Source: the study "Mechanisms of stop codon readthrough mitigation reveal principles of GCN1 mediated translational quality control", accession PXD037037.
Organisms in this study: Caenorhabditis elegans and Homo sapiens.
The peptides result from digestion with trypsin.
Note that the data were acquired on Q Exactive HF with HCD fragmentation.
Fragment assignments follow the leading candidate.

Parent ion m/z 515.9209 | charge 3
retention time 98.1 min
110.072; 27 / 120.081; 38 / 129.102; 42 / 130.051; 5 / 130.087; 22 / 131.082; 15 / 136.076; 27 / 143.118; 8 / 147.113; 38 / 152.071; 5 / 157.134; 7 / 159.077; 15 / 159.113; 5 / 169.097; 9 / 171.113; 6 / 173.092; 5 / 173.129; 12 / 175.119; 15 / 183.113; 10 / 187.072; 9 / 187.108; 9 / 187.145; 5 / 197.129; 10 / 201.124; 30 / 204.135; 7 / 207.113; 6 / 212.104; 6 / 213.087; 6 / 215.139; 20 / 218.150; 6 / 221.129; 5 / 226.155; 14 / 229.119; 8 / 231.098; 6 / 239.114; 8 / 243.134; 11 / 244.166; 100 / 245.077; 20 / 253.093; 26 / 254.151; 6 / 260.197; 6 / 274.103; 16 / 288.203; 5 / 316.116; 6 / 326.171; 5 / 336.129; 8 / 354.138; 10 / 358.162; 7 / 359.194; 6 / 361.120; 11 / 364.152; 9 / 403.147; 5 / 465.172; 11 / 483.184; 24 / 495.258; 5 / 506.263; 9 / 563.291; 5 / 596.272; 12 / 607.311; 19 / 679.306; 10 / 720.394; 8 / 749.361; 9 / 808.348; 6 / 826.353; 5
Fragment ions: {"147.113": "y1+ +K", "244.166": "y2+ +P", "359.194": "y3+ +D", "506.263": "y4+ +F", "607.311": "y5+ +T", "720.394": "y6+ +I", "253.093": "b2+ +DH", "354.138": "b3+ +T", "483.184": "b4+ +E", "596.272": "b5+ +I", "826.353": "b7+ +TE", "129.102": "y1-H2O+", "130.087": "y1-NH3+", "226.155": "y2-H2O+", "336.129": "b3-H2O+", "465.172": "b4-H2O+", "679.306": "b6-H2O+", "808.348": "b7-H2O+", "187.145": "int. IT-CO", "197.129": "int. IT-H2O", "213.087": "int. DP", "215.139": "int. IT", "231.098": "int. TE", "239.114": "int. HT", "243.134": "int. EI", "364.152": "int. TFD", "110.072": "imm(H)", "120.081": "imm(F)"}
Candidates:
#1 DHTEITEITFDPK	99%
PTMs: none | Calculated monoisotopic mass: 1544.7359 Da | Precursor error: +3.2 ppm | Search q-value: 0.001 | Source protein: peptide-methionine (S)-S-oxide reductase (msra-1, O02089) | Species: Caenorhabditis elegans | Residues whose order the peaks leave open: D1-H2, T6-E7